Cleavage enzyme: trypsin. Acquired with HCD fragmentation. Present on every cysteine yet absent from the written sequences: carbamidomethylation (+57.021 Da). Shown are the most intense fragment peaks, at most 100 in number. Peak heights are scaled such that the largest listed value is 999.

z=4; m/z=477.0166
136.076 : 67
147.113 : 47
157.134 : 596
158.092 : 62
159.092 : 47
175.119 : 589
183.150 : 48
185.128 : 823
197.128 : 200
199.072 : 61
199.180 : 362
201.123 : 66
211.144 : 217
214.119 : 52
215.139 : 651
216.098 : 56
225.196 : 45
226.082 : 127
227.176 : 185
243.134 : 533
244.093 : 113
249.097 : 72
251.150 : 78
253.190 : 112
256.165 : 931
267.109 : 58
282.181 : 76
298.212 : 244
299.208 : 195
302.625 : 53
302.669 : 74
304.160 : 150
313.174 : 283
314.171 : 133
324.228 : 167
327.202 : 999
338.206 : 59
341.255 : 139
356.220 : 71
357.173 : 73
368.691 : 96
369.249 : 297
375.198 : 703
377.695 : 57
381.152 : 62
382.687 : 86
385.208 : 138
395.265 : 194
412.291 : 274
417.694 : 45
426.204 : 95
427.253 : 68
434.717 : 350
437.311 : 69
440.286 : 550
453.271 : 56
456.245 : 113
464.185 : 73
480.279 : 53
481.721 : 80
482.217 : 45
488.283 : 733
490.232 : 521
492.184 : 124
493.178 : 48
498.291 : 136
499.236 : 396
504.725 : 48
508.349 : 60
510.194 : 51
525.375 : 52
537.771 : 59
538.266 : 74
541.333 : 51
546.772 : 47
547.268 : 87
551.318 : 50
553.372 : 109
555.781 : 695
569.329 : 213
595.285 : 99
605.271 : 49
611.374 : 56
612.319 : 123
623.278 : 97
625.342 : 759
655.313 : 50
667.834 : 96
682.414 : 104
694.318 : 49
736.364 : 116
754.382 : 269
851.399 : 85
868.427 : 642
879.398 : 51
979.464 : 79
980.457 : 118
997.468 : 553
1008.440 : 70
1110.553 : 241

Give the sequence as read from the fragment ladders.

The precursor sits at m/z 477.0166 with charge 4+, so the neutral mass is 1904.037 Da.

y ions in order from the C-terminus, measured from water plus a proton (19.018):
y1 175.119: +156.101 = R
y2 304.160: +129.041 = E
y3 375.198: +71.038 = A
y4 488.283: +113.085 = L/I
y5 625.342: +137.059 = H
y6 754.382: +129.040 = E
y7 868.427: +114.045 = N
y8 997.468: +129.041 = E
y9 1110.553: +113.085 = L/I
From the last y ion to the whole peptide (MH+): 794.49 = a stretch of undetermined residues

We read the b series from the N-terminus, starting from a proton (1.007):
b2 185.128: +184.121 = a gap that may be A + L/I (this step gives no order)
b3 298.212: +113.084 = L/I
b4 369.249: +71.037 = A
b5 440.286: +71.037 = A
b6 553.372: +113.086 = L/I
b7 682.414: +129.042 = E

Between the cleavages of b 682.414 and y 1110.553, by the precursor mass: 113.08 = L/I

The steps fix [184.121]LAALELLENEHLAER, where a mass stands for residues that they leave open. Mass does not tell L from I, so L stands for either.

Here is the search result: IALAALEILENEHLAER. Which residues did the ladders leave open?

IA weighs 184.121, for the gap of 184.121.
Whole peptide: calculated 1904.037 Da, measured 1904.037.

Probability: 99%
Fragment matches:
175.119	y1
304.160	y2
375.198	y3
488.283	y4
625.342	y5
313.174	y5^2
754.382	y6
377.695	y6^2
868.427	y7
434.717	y7^2
997.468	y8
499.236	y8^2
1110.553	y9
555.781	y9^2
612.319	y10^2
185.128	b2
298.212	b3
369.249	b4
440.286	b5
553.372	b6
682.414	b7
158.092	y1-NH3
368.691	y6-H2O^2
851.399	y7-NH3
426.204	y7-NH3^2
979.464	y8-H2O
490.232	y8-H2O^2
546.772	y9-H2O^2
547.268	y9-NH3^2
667.834	y11-H2O^2
157.134	a2
341.255	a4
412.291	a5
525.375	a6
199.180	internal IL-CO
215.139	internal LE-CO
216.098	internal EN-CO
226.082	internal EN-H2O
227.176	internal IL
243.134	internal LE
244.093	internal EN
249.097	internal EH-H2O
251.150	internal HL
256.165	internal ALA
267.109	internal EH
314.171	internal ALE
327.202	internal ALAA
338.206	internal LEI-H2O
356.220	internal LEI
381.152	internal NEH
385.208	internal AALE
427.253	internal ALEI
510.194	internal ENEH